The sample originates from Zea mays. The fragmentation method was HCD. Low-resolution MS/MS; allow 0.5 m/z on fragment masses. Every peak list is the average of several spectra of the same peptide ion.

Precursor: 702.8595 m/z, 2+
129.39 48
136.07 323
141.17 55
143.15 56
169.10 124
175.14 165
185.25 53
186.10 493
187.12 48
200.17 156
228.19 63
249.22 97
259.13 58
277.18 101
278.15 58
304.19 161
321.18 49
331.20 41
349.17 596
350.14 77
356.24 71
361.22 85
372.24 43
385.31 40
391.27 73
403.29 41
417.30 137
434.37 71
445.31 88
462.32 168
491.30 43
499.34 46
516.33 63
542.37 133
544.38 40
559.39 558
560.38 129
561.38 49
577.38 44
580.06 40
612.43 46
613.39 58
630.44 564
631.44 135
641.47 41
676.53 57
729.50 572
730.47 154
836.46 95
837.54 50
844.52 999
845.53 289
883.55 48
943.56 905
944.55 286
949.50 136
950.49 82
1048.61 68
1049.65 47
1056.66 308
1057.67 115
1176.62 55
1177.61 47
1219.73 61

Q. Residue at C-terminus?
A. It is arginine (R).

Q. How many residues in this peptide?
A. Residue count: 13.

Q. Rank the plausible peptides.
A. ANYLVDVAPGTER - 0.99

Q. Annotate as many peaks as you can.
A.
y(1) +R 175.14
y(2) +E 304.19
y(5) +PGT 559.39
y(6) +A 630.44
y(7) +V 729.50
y(8) +D 844.52
y(9) +V 943.56
y(10) +L 1056.66
y(11) +Y 1219.73
b(2) +AN 186.10
b(3) +Y 349.17
b(5) +LV 561.38
b(6) +D 676.53
y(5)-NH3 542.37
y(6)-H2O 612.43
y(6)-NH3 613.39
b(2)-NH3 169.10
b(3)-H2O 331.20
b(5)-NH3 544.38
a(3) 321.18
a(4) 434.37
b(4)-NH3 or y(4)-NH3 445.31
y(4) or b(4) 462.32
Y immonium 136.07
b(3) iso1 350.14
y(5) iso1 560.38
y(6) iso1 631.44
y(7) iso1 730.47
y(8) iso1 845.53
y(9) iso1 944.55
y(10) iso1 1057.67

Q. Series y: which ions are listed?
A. y1, y2, y5, y6, y7, y8, y9, y10 and y11.

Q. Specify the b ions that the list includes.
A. b2, b3, b5 and b6.

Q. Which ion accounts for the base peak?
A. m/z 844.52 is identified as y(8), representing the last 8 residues (DVAPGTER), charge 1+.